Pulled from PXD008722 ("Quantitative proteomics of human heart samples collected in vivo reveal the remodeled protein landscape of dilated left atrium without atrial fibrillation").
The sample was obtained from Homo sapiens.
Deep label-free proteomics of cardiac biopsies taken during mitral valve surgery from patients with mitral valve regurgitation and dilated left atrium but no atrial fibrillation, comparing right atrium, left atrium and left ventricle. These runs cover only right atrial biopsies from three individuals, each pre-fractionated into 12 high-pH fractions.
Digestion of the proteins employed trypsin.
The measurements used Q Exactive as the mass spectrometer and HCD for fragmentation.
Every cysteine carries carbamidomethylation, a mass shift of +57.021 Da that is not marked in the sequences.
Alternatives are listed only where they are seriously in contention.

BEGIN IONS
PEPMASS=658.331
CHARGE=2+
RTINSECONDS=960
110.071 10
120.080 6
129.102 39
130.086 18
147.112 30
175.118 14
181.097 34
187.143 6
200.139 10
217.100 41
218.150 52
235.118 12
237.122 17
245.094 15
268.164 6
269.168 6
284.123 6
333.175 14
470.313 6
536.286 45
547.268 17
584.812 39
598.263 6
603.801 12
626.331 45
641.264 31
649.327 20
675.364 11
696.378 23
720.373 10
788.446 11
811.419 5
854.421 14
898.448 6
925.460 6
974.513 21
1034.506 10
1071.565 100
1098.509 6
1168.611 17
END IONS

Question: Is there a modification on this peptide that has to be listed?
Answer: Yes. To be listed: oxidation on M1.

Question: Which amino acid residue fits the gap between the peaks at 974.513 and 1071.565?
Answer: Gap 97.052: proline (P), residue mass 97.053.

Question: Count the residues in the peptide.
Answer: It contains 12 residues.

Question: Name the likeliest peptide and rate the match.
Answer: M[+15.9949]PPGEIKVDDAK
P(correct): 0.99

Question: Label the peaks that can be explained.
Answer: 129.102 y1-H2O | 130.086 y1-NH3 | 147.112 y1 | 181.097 b2-CH4SO | 200.139 y2-H2O | 217.100 a2 | 218.150 y2 | 245.094 b2 | 284.123 internal PGE | 333.175 y3 | 536.286 y10²⁺ | 547.268 y5 | 584.812 y11²⁺ | 626.331 precursor-CH4SO²⁺ | 649.327 precursor-H2O²⁺ | 675.364 y6 | 788.446 y7 | 974.513 y9 | 1034.506 b10-CH4SO | 1071.565 y10 | 1098.509 b10 | 1168.611 y11